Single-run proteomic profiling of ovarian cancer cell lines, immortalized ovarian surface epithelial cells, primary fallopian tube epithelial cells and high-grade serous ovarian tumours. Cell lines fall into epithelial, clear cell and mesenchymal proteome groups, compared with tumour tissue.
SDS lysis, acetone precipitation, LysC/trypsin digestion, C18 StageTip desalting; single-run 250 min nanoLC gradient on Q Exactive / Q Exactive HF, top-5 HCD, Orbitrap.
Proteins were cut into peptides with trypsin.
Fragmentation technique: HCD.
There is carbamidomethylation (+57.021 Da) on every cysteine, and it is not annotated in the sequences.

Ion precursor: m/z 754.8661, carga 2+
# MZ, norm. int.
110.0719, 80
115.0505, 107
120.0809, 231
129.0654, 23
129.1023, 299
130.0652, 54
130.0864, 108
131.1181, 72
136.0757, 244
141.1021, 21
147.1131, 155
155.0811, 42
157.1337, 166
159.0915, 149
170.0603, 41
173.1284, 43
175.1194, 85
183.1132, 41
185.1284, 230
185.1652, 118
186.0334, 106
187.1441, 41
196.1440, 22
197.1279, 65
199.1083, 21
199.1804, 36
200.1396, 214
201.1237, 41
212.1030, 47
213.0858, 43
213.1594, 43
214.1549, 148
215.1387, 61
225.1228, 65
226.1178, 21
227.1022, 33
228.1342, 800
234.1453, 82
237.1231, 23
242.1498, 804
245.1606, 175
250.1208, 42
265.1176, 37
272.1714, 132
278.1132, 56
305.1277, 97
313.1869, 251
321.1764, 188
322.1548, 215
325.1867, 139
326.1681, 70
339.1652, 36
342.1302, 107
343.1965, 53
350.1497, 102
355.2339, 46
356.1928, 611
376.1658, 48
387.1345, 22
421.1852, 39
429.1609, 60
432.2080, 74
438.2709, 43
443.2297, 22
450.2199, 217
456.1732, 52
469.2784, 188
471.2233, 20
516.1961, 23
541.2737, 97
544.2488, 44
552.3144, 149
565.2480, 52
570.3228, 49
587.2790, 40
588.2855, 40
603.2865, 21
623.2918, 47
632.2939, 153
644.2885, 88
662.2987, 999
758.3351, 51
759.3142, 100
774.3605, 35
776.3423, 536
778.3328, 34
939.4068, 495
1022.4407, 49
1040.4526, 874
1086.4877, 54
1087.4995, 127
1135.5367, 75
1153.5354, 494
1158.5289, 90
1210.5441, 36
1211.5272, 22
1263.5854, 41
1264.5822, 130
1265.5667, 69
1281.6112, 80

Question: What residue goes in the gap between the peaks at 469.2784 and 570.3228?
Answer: A difference of 101.0444 is observed; it matches threonine (T), residue mass 101.0477.

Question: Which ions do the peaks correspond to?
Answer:
115.0505: b1
129.1023: y1-H2O
130.0864: y1-NH3
136.0757: imm Y
147.1131: y1
187.1441: int(LT-CO)
197.1279: int(LT-H2O)
200.1396: a2
212.1030: int(NP)
213.0858: int(PD)
214.1549: int(IQ-CO)
215.1387: int(LT)
228.1342: b2
234.1453: y2
237.1231: int(TY-CO)
242.1498: int(IQ)
250.1208: int(YN-CO)
265.1176: int(TY)
278.1132: int(YN)
321.1764: y3
325.1867: int(QLT-H2O)
339.1652: b3-NH3
342.1302: int(PDE)
343.1965: int(QLT)
355.2339: int(IQL)
356.1928: b3
429.1609: int(PDES)
432.2080: y4-H2O
450.2199: y4
456.1732: int(NPDE)
469.2784: b4
516.1961: int(PDESS)
552.3144: b5-H2O
565.2480: y5
570.3228: b5
632.2939: y11-H2O^2+
644.2885: y6-H2O
662.2987: y6
758.3351: y7-H2O
759.3142: y7-NH3
776.3423: y7
939.4068: y8
1022.4407: y9-H2O
1040.4526: y9
1135.5367: y10-H2O
1153.5354: y10
1263.5854: y11-H2O
1264.5822: y11-NH3

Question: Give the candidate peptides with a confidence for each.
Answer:
* (+43.01)-AIQLTYNPDESSK (99%)

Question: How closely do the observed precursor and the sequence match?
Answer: Compared with the calculated m/z (754.8650), the error amounts to +1.5 ppm.

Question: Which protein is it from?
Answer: Fibrinogen gamma chain (FGG, P02679), residues 89 to 101.

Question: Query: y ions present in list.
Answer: y1, y2, y3, y4, y5, y6, y7, y8, y9 and y10.